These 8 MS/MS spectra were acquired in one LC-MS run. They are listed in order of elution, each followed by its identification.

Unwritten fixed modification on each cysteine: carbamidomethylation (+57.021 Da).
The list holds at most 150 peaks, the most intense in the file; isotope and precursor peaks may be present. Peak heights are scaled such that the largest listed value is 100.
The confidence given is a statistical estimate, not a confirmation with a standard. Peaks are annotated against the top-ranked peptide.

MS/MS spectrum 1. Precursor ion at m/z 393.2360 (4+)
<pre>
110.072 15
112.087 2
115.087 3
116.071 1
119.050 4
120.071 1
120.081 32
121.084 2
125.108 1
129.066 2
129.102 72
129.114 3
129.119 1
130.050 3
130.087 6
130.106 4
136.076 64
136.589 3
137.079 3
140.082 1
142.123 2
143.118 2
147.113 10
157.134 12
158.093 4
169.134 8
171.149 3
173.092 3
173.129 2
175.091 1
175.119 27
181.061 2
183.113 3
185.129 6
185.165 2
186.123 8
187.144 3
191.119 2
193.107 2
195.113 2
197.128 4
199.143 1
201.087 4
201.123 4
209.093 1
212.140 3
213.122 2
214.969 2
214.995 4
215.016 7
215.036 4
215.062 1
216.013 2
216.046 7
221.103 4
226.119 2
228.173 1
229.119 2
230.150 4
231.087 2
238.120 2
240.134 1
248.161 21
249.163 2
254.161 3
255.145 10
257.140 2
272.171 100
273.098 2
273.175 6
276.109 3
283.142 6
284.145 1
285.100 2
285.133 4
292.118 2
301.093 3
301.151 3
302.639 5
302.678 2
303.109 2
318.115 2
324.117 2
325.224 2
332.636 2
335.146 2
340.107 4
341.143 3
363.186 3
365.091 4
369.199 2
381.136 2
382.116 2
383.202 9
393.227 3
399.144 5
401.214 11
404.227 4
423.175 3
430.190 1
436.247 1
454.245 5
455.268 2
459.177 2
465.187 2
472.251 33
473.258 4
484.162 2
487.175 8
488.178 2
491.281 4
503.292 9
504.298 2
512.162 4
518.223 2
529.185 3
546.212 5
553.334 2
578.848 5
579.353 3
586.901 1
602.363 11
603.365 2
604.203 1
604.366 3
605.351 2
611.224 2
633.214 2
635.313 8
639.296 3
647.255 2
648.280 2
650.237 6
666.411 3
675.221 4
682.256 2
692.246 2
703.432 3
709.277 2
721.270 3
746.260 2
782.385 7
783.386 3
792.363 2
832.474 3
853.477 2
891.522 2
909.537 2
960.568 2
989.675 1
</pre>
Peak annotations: 147.113 [y1+], 248.161 [y2+], 363.186 [y3+], 491.281 [y4+], 604.366 [y5+], 703.432 [y6+], 832.474 [y7+], 960.568 [y8+], 578.848 [y10++], 229.119 [b2+], 129.102 [y1-H2O+], 130.087 [y1-NH3+], 230.150 [y2-H2O+], 116.071 [y2-NH3++], 173.092 [y3-H2O++], 201.123 [a2+], 249.163 [y2+ M+1], 579.353 [y10++ M+1]
Interpretation: IDGKPVKEVIKDTK
Confidence: 0.90
Share of listed intensity explained: 18%; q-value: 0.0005; From protein: malate dehydrogenase (NADP(+)) (LOC100837587, I1I014); Residues: 293-306; Residues the ladder does not order: I1-D2, G3-K4, P5-V6

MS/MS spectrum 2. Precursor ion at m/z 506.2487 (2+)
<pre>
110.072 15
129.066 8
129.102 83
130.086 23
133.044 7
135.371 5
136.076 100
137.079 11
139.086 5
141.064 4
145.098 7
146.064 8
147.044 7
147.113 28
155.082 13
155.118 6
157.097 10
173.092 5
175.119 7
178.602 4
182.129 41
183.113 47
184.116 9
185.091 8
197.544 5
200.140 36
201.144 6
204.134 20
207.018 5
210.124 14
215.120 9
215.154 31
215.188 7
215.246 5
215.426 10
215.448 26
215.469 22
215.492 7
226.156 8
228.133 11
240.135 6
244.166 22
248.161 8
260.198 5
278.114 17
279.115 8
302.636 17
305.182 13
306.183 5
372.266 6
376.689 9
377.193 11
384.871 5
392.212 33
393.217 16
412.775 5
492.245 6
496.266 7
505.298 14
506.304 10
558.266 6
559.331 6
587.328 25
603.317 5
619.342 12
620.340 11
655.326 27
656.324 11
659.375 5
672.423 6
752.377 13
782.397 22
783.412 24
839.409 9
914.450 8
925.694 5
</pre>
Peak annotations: 175.119 [y1+], 558.266 [y4+], 655.326 [y5+], 752.377 [y6+], 376.689 [y6++], 839.409 [y7+], 173.092 [b2+], 377.193 [y3-H2O+], 155.082 [b2-H2O+], 145.098 [a2+], 136.076 [imm(Y)], 137.079 [imm(Y) M+1], 656.324 [y5+ M+1]
Interpretation: ATSPPYYGR
Confidence: 0.98
Share of listed intensity explained: 21%; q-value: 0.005; From protein: chitinase (LOC100829018, I1I5T0); Residues: 114-122; Residues the ladder does not order: A1-T2, Y6-G8

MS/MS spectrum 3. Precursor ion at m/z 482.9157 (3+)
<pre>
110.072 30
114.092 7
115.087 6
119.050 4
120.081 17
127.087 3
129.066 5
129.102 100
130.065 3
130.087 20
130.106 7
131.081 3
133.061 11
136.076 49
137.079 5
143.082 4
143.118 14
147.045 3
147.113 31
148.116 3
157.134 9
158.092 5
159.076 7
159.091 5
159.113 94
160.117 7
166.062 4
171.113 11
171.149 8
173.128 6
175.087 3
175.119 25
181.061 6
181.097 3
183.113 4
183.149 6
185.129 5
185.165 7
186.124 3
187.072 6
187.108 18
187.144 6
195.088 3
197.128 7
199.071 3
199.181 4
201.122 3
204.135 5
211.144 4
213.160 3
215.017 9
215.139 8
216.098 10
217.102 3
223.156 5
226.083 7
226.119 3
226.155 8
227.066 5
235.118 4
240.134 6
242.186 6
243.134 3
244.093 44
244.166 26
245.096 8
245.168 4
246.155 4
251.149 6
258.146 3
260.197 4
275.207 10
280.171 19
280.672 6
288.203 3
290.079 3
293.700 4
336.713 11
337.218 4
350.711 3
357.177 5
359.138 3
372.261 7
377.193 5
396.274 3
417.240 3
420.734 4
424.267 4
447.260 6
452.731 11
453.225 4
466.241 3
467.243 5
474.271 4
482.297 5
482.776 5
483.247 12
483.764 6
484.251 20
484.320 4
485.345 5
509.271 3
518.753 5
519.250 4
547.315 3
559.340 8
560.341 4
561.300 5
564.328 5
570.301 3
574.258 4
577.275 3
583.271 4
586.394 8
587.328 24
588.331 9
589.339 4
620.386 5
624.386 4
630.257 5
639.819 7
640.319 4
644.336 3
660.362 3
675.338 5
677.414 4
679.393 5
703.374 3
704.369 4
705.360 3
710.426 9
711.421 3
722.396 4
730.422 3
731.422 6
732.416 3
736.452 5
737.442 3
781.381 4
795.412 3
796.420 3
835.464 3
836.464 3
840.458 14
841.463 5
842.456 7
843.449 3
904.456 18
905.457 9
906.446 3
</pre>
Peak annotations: 147.113 [y1+], 275.207 [y2+], 447.260 [y4+], 660.362 [y6+], 904.456 [y8+], 452.731 [y8++], 509.271 [y9++], 187.108 [b2+], 129.102 [y1-H2O+], 130.087 [y1-NH3+], 840.458 [y8-CH4SO+], 420.734 [y8-CH4SO++], 159.113 [a2+], 357.177 [internal DQL], 359.138 [internal PM[Oxidation]N], 630.257 [internal PM[Oxidation]NVGD], 130.106 [y1-H2O+ M+1], 148.116 [y1+ M+1], 160.117 [a2+ M+1], 841.463 [y8-CH4SO+ M+1], 905.457 [y8+ M+1]
Interpretation: SVDQLPM[Oxidation]NVGDKK
Confidence: 0.90
Share of listed intensity explained: 31%; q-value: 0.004; From protein: Beta-glucosidase (LOC100822901, I1GNA2); Residues: 595-607; Residues the ladder does not order: S1-V2, D3-Q4, P6-M7, N8-V9, G10-D11

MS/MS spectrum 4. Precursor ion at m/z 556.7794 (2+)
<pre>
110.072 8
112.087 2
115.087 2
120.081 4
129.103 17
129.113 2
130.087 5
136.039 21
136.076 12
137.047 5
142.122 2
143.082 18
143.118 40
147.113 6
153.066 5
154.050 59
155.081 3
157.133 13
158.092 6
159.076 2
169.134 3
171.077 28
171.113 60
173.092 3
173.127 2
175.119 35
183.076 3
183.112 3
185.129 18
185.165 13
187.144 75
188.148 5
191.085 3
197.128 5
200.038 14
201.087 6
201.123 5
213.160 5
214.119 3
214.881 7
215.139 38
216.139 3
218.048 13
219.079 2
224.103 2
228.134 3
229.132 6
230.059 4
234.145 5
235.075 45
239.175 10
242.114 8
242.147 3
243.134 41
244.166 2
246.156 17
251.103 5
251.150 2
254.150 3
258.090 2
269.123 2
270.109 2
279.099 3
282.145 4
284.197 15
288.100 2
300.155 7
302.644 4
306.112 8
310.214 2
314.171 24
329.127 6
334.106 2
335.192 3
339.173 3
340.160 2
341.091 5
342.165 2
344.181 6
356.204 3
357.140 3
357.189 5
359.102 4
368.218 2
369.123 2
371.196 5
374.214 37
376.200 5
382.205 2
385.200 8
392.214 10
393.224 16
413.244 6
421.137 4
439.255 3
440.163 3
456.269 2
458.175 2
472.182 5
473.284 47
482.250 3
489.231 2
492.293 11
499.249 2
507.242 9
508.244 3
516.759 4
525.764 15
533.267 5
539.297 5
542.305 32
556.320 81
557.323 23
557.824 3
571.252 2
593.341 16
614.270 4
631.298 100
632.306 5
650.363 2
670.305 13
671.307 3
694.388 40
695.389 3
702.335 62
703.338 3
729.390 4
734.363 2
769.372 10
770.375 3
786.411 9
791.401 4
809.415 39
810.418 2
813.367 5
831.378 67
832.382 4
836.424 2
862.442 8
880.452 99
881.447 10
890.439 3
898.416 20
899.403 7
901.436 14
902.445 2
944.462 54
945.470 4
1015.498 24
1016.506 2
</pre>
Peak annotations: 147.113 [y1+], 234.145 [y2+], 335.192 [y3+], 392.214 [y4+], 507.242 [y5+], 670.305 [y6+], 769.372 [y7+], 898.416 [y8+], 215.139 [b2+], 344.181 [b3+], 129.103 [y1-H2O+], 130.087 [y1-NH3+], 489.231 [y5-H2O+], 197.128 [b2-H2O+], 187.144 [a2+], 136.076 [imm(Y)], 188.148 [a2+ M+1], 508.244 [y5+ M+1], 671.307 [y6+ M+1], 770.375 [y7+ M+1]
Interpretation: TLEVYDGTSK
Confidence: 0.90
Share of listed intensity explained: 13%; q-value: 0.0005; From protein: Peptidase M16C associated domain-containing protein (LOC100836872, I1IEX5); Residues: 968-977; Residues the ladder does not order: T1-L2

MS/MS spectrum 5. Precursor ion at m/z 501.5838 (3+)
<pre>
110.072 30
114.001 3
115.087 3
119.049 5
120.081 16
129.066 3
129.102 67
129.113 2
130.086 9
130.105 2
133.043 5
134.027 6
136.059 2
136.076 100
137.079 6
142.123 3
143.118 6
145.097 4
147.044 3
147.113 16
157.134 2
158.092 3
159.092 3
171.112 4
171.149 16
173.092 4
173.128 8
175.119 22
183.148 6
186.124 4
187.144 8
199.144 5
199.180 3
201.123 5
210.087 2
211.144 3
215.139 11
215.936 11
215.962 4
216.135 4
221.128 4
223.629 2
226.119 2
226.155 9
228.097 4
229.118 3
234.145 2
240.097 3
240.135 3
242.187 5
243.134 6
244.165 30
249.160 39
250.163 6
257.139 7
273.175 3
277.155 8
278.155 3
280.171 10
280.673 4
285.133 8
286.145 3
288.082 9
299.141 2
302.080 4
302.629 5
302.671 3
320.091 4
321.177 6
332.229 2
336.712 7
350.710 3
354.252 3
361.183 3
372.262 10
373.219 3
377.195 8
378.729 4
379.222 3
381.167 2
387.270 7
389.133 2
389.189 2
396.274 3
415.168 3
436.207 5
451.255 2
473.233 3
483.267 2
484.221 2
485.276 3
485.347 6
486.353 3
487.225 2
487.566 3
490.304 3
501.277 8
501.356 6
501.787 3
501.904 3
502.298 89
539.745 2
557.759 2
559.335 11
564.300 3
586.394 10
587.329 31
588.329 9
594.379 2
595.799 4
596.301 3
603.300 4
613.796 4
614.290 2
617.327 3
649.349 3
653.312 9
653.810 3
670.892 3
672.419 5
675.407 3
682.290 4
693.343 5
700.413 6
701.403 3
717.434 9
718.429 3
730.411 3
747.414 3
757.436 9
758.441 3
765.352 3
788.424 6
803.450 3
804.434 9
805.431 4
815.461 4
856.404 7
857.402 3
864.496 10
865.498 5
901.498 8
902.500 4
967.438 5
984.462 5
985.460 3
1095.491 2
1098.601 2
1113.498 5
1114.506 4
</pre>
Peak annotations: 147.113 [y1+], 234.145 [y2+], 321.177 [y3+], 436.207 [y4+], 564.300 [y5+], 693.343 [y6+], 856.404 [y7+], 984.462 [y8+], 1113.498 [y9+], 613.796 [y10++], 277.155 [b2+], 129.102 [y1-H2O+], 130.086 [y1-NH3+], 216.135 [y2-H2O+], 967.438 [y8-NH3+], 484.221 [y8-NH3++], 1095.491 [y9-H2O+], 249.160 [a2+], 136.076 [imm(Y)], 130.105 [y1-H2O+ M+1], 137.079 [imm(Y) M+1], 250.163 [a2+ M+1], 278.155 [b2+ M+1], 857.402 [y7+ M+1], 985.460 [y8+ M+1], 1114.506 [y9+ M+1]
Interpretation: IYIEQYEKDSSK
Confidence: 0.99
Share of listed intensity explained: 29%; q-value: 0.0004; From protein: phosphoglucomutase (alpha-D-glucose-1,6-bisphosphate-dependent) (LOC100841901, A0A0Q3JNU4); Residues: 602-613; Residues the ladder does not order: I1-Y2

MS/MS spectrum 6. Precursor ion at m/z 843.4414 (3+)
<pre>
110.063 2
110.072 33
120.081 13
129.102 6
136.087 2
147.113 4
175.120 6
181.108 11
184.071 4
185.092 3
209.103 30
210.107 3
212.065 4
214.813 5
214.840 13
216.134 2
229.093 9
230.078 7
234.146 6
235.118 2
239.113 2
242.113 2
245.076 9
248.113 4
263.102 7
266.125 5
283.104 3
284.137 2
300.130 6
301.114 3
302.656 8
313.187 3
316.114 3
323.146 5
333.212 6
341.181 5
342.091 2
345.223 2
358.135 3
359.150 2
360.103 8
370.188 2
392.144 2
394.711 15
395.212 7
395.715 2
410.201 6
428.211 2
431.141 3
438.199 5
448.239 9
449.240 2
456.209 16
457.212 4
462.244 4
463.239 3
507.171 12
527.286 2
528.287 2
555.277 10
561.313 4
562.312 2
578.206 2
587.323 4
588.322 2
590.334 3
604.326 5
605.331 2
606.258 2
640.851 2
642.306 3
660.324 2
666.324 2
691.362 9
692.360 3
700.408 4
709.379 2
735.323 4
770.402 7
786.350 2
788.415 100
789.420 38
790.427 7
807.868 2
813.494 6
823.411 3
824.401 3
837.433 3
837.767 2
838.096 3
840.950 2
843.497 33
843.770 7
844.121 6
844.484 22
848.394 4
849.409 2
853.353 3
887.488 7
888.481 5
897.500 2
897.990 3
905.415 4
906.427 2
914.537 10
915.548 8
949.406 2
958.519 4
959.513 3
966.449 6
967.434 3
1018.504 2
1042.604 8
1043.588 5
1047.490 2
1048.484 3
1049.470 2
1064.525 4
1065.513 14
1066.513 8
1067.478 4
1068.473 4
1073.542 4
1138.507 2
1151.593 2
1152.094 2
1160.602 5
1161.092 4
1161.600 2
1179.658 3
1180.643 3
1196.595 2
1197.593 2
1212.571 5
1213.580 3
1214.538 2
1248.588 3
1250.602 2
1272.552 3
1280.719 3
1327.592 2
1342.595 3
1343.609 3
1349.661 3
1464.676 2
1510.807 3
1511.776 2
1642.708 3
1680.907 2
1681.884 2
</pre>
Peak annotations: 175.120 [y1+], 345.223 [y3+], 587.323 [y5+], 700.408 [y6+], 813.494 [y7+], 914.537 [y8+], 1042.604 [y9+], 1179.658 [y10+], 590.334 [y10++], 1280.719 [y11+], 640.851 [y11++], 1510.807 [y13+], 1680.907 [y15+], 840.950 [y15++], 897.500 [y16++], 1160.602 [y21++], 209.103 [b2+], 266.125 [b3+], 323.146 [b4+], 735.323 [b7+], 848.394 [b8+], 905.415 [b9+], 1018.504 [b10+], 1248.588 [b12+], 1349.661 [b13+], 1151.593 [y21-H2O++], 248.113 [b3-H2O+], 666.324 [b13-H2O++], 849.409 [b16-H2O++], 181.108 [a2+], 837.433 [precursor-H2O+++], 300.130 [internal QNG], 110.072 [imm(H)], 210.107 [b2+ M+1], 588.322 [y5+ M+1], 837.767 [precursor-H2O+++ M+1], 838.096 [precursor-H2O+++ M+2], 915.548 [y8+ M+1], 1152.094 [y21-H2O++ M+1]
Interpretation: HAGGPWELGLTETHQTLIQNGLR
Confidence: 0.99
Share of listed intensity explained: 24%; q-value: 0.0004; From protein: glutamate synthase (ferredoxin) (LOC100827937, I1GRK9); Residues: 1159-1181; Residues the ladder does not order: H1-A2, P5-E7, T11-E12, Q19-N20, G21-L22

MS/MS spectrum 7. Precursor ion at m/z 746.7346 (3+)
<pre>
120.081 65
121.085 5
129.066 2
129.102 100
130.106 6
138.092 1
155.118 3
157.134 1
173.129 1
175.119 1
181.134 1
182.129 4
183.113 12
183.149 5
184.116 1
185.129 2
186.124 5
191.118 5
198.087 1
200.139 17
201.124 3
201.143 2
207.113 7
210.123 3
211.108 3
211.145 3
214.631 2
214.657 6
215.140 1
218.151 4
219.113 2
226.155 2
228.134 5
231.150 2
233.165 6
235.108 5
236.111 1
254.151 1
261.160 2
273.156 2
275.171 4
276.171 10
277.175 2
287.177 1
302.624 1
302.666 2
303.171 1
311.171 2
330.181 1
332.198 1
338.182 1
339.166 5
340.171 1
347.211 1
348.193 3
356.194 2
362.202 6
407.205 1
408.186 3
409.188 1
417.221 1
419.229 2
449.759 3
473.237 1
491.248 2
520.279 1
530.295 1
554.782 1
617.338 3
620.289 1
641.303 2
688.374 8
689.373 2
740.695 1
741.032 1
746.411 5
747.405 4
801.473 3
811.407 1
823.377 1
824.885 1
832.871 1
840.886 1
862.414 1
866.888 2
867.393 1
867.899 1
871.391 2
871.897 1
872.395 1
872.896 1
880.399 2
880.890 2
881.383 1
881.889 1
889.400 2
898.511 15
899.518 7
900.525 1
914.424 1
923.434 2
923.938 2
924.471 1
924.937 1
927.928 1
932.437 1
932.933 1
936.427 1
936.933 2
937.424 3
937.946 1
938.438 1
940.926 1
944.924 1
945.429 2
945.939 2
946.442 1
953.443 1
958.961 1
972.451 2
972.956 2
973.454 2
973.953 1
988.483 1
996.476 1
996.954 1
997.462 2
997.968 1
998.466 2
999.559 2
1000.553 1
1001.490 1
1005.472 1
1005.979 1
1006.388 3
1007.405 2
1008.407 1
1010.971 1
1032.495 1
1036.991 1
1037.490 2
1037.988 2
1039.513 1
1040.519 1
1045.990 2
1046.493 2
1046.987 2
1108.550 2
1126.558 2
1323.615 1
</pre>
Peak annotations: 175.119 [y1+], 417.221 [y3+], 617.338 [y5+], 688.374 [y6+], 898.511 [y8+], 449.759 [y8++], 999.559 [y9+], 261.160 [b2+], 641.303 [b5+], 811.407 [b7+], 1039.513 [b9+], 1126.558 [b10+], 1108.550 [b10-H2O+], 554.782 [b10-H2O++], 233.165 [a2+], 348.193 [a3+], 356.194 [internal IQN], 120.081 [imm(F)], 121.085 [imm(F) M+1], 689.373 [y6+ M+1], 899.518 [y8+ M+1], 900.525 [y8+ M+2], 1040.519 [b9+ M+1]
Interpretation: LFDHQLGLDSLTPIASIQNR
Confidence: 0.99
Share of listed intensity explained: 26%; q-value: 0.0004; Residues the ladder does not order: L1-F2, D3-Q5, L6-G7, L8-D9, P13-I14, S16-I17, Q18-N19

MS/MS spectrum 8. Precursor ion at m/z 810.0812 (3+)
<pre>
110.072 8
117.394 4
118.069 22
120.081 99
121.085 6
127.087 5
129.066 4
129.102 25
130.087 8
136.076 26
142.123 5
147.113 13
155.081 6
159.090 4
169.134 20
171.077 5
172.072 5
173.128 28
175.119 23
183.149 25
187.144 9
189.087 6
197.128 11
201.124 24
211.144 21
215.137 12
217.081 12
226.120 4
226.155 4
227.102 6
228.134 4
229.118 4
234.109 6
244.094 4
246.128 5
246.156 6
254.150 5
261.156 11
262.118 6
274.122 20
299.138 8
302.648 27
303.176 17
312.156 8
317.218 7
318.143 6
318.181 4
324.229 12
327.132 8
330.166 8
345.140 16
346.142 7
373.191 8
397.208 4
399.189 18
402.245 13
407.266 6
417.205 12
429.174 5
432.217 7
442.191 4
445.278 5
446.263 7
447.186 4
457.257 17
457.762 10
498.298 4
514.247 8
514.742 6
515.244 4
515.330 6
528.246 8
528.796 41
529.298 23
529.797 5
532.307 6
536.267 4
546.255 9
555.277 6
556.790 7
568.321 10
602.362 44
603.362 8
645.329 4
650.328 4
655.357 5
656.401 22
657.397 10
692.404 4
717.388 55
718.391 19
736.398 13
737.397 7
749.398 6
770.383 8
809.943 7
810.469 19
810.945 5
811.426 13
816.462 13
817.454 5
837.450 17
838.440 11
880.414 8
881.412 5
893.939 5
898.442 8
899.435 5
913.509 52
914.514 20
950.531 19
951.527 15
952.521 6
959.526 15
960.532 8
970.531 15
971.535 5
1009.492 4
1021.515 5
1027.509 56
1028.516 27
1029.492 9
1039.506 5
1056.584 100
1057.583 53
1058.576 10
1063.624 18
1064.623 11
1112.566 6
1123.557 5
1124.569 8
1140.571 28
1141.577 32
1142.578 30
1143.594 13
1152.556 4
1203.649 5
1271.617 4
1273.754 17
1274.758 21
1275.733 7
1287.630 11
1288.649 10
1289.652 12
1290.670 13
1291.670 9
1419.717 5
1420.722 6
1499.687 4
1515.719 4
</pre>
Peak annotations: 175.119 [y1+], 303.176 [y2+], 402.245 [y3+], 515.330 [y4+], 602.362 [y5+], 717.388 [y6+], 816.462 [y7+], 913.509 [y8+], 457.257 [y8++], 970.531 [y9+], 1288.649 [y12+], 1112.566 [y20++], 318.181 [b3+], 568.321 [b5+], 655.357 [b6+], 770.383 [b7+], 898.442 [b8+], 514.247 [b9++], 1140.571 [b10+], 1287.630 [b11+], 1515.719 [b14+], 498.298 [y4-NH3+], 1124.569 [y11-NH3+], 1123.557 [b10-NH3+], 254.150 [internal GPV], 312.156 [internal PVD], 399.189 [internal PVDS], 110.072 [imm(H)], 120.081 [imm(F)], 121.085 [imm(F) M+1], 457.762 [y8++ M+1], 603.362 [y5+ M+1], 718.391 [y6+ M+1], 914.514 [y8+ M+1], 971.535 [y9+ M+1], 1141.577 [b10+ M+1], 1142.578 [b10+ M+2], 1289.652 [y12+ M+1]
Interpretation: FGLLHSDQELFNGGPVDSIVQR
Confidence: 0.99
Share of listed intensity explained: 33%; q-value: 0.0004; From protein: Peroxidase (LOC100837890, I1HZ46); Residues: 261-282; Residues the ladder does not order: F1-G2, L4-H5, N12-G13

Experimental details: The sample was prepared from Brachypodium distachyon. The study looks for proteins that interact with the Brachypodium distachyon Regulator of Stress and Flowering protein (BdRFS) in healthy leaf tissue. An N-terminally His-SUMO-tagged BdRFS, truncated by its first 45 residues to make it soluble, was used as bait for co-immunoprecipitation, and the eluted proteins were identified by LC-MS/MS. Sample conditions: material: leaf; health: healthy; extract: co-immunoprecipitation eluate, in-gel trypsin digest. Digested with trypsin. Recorded with HCD fragmentation (instrument: Q Exactive HF).